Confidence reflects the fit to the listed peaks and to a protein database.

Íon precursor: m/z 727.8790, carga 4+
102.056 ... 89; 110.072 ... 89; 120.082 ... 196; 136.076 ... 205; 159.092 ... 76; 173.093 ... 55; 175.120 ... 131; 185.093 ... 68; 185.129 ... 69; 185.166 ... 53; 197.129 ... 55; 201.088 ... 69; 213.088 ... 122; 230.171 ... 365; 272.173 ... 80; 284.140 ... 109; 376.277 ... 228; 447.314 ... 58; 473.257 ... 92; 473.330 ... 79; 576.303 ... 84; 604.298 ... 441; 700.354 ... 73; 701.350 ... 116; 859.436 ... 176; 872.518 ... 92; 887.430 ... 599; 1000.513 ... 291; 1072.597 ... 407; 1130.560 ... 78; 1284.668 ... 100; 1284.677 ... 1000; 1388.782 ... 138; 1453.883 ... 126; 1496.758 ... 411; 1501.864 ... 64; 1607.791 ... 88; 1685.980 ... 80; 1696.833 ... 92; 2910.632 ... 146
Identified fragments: 175.120: y1, 272.173: y2, 872.518: y6, 1072.597: y8, 1284.677: y10, 700.354: y11²⁺, 1496.758: y12, 1696.833: y14, 473.257: b3, 604.298: b4, 701.350: b5, 887.430: b6, 1000.513: b7, 1607.791: y13-H2O, 576.303: a4, 859.436: a6, 173.093: AE-CO internal, 185.093: PD-CO internal, 185.129: LA internal, 201.088: AE internal, 213.088: PD internal, 284.140: PW internal, 102.056: immonium E, 159.092: immonium W, 230.171: intact tag
Plausible peptides: {"(tmt)-EGGMPWLVLAEPDPDAEGEGK(tmt)PR": "firm, 99%"}
Modifications: a TMT 6/10/11-plex tag on the N-terminus and a TMT 6/10/11-plex tag on K21
Mass error: +0.9 ppm
Matched intensity: 75%
Backbone bonds with an ion: 13 of 22
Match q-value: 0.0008
Neutral mass: 2907.487 Da
Order not shown by the fragments: E1-G3, V8-L9, A10-E11, P14-D15, A16-E17, G18-K21

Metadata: Sample from Cupriavidus necator H16. Sample conditions: strain: H16; material: cells. Digestion enzyme: trypsin. Mass spectrometer: Q Exactive. Processing: isotope clusters collapsed and converted to charge 1; other peaks left as measured.